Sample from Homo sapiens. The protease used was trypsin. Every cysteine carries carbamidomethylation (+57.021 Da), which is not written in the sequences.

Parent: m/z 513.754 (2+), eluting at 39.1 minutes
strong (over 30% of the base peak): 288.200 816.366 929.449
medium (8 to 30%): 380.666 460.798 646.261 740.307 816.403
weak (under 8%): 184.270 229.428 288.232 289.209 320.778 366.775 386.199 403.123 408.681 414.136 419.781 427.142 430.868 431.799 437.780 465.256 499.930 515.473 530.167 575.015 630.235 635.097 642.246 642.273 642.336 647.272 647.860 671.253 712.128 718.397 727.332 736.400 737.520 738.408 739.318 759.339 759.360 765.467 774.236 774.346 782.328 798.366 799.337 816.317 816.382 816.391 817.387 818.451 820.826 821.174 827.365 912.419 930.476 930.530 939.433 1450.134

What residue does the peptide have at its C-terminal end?
Arginine (R)

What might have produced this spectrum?
PLGLY[Phospho]DLR
Estimated confidence: 0.99
Lower-ranked matches: -

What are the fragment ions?
288.200 (y2 +LR) | 646.261 (y4 +Y[Phospho]D) | 759.339 (y5 +L) | 816.366 (y6 +G) | 408.681 (y6²⁺) | 929.449 (y7 +L) | 739.318 (b6) | 386.199 (y3-NH3) | 798.366 (y6-H2O) | 799.337 (y6-NH3) | 912.419 (y7-NH3)

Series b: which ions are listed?
b6.